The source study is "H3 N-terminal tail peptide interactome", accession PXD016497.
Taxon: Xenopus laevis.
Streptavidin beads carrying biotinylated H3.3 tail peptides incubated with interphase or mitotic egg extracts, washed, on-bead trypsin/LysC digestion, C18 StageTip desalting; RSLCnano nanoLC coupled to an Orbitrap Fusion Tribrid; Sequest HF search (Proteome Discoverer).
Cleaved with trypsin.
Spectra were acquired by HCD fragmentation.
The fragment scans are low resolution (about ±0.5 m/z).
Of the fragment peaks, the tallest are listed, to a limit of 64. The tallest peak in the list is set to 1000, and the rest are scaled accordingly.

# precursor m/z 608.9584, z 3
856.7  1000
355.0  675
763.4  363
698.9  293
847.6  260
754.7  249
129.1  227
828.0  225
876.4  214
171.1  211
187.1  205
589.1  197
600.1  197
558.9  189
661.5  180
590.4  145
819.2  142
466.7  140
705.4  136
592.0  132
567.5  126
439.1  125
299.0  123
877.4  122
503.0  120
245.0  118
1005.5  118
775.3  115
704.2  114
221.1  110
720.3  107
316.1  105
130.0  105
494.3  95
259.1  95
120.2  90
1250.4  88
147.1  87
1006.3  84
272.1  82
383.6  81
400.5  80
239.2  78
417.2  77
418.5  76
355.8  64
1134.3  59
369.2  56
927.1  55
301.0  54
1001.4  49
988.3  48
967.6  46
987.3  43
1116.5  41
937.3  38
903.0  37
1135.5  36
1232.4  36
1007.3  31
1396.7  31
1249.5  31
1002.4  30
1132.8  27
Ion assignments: 120.2 -> immonium F | 129.1 -> y1-H2O | 147.1 -> y1 | 171.1 -> b2 | 272.1 -> a3 | 417.2 -> y11^3 | 439.1 -> y8^2 | 494.3 -> y9-H2O^2 | 558.9 -> y10-H2O^2 | 589.1 -> y5 | 698.9 -> y12^2 | 704.2 -> y6 | 763.4 -> y13^2 | 775.3 -> y7 | 828.0 -> y14^2 | 847.6 -> y15-H2O^2 | 856.7 -> y15^2 | 876.4 -> y8 | 877.4 -> y8+i | 1005.5 -> y9 | 1116.5 -> y10-H2O | 1134.3 -> y10 | 1135.5 -> y10+i | 1249.5 -> y11 | 1396.7 -> y12
Best match: LGEEFDEETADGRKTK
Assignment confidence: firm
Calculated monoisotopic mass: 1823.8537 Da; Explained intensity: 51%; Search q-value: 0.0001; Measured neutral mass: 1823.853 Da